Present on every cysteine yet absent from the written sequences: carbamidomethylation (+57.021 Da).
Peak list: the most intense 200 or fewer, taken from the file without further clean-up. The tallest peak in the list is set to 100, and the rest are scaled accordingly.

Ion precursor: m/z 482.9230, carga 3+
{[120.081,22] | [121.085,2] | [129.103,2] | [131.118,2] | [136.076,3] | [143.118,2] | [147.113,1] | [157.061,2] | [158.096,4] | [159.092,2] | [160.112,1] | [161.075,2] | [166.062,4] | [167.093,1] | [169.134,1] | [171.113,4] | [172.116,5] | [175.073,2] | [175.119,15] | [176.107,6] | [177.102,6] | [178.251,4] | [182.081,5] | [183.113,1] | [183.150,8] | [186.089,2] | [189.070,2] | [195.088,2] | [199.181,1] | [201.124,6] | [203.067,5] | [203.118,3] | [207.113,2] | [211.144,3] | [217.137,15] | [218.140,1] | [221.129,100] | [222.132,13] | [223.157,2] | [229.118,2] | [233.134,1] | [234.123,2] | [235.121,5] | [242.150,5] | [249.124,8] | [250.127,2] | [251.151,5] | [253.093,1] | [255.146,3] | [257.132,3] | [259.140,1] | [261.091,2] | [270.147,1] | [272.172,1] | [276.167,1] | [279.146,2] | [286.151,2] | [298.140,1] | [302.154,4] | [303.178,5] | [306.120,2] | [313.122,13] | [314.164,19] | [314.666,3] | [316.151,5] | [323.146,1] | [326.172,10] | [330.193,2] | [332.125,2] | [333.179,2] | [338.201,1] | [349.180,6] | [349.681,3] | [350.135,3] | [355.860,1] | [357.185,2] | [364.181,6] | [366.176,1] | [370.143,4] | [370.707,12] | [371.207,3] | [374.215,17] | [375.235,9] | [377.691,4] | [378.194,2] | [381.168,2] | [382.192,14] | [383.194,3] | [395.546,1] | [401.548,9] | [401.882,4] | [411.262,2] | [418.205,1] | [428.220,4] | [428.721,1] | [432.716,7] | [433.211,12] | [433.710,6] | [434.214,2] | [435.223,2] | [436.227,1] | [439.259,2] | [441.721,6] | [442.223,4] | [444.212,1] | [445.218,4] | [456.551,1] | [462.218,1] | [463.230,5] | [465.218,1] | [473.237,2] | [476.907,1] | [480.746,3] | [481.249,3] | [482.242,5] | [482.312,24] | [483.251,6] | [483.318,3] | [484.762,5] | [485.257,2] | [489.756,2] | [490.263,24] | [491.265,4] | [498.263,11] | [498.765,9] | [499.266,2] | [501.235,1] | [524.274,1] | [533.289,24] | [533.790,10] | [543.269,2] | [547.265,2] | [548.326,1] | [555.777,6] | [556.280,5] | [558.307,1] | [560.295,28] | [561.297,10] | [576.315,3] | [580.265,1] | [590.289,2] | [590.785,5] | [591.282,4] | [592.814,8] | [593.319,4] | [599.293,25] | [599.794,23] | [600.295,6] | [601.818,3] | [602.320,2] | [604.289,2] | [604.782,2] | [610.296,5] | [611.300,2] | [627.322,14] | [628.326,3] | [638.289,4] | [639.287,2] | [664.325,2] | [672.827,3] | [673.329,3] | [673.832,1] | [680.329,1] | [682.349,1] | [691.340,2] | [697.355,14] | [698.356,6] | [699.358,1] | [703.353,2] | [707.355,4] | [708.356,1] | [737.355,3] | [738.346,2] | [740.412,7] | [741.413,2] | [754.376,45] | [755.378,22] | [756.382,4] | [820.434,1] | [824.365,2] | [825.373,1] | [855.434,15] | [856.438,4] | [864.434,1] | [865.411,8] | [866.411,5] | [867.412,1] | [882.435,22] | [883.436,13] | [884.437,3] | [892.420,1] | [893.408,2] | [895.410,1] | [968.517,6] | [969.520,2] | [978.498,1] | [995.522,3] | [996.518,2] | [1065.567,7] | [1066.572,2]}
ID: MIHPLDIHDVTR (firm, 99%)
Modifications: none; Chemical formula: C63H103N19O18S; Explained intensity: 28%; Backbone bonds with an ion: 10 of 11; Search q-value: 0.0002; Precursor neutral mass: 1445.747 Da; Termini: one end was not made by the enzyme; Order not shown by the fragments: M1-I2
Fragment assignments: 175.119: y1; 217.137: a2; 218.140: a2 M+1; 259.140: y2-NH3; 276.167: y2; 298.140: int. DVT-H2O; 314.164: y5²⁺; 314.666: y5²⁺ M+1; 316.151: int. DVT; 326.172: int. PLD; 355.860: y9³⁺; 364.181: b3-H2O; 366.176: int. DIH; 370.707: y6²⁺; 371.207: y6²⁺ M+1; 375.235: y3; 382.192: b3; 383.194: b3 M+1; 401.548: y10³⁺; 401.882: y10³⁺ M+1; 428.220: y7²⁺; 428.721: y7²⁺ M+1; 439.259: int. PLDI; 463.230: int. HPLD; 473.237: y4-NH3; 484.762: y8²⁺; 490.263: y4; 491.265: y4 M+1; 533.289: y9²⁺; 533.790: y9²⁺ M+1; 576.315: int. PLDIH; 592.814: y10-H2O²⁺; 593.319: y10-H2O²⁺ M+1; 601.818: y10²⁺; 602.320: y10²⁺ M+1; 610.296: y5-NH3; 611.300: y5-NH3 M+1; 627.322: y5; 628.326: y5 M+1; 691.340: int. PLDIHD; 707.355: b6; 708.356: b6 M+1; 740.412: y6; 741.413: y6 M+1; 820.434: b7; 855.434: y7; 856.438: y7 M+1; 968.517: y8; 969.520: y8 M+1; 1065.567: y9; 1066.572: y9 M+1

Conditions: The sample analysed here came from Moorella thermoacetica ATCC 39073. The proteins were cleaved with trypsin. Spectra were acquired by HCD fragmentation; the instrument was Orbitrap Fusion Lumos.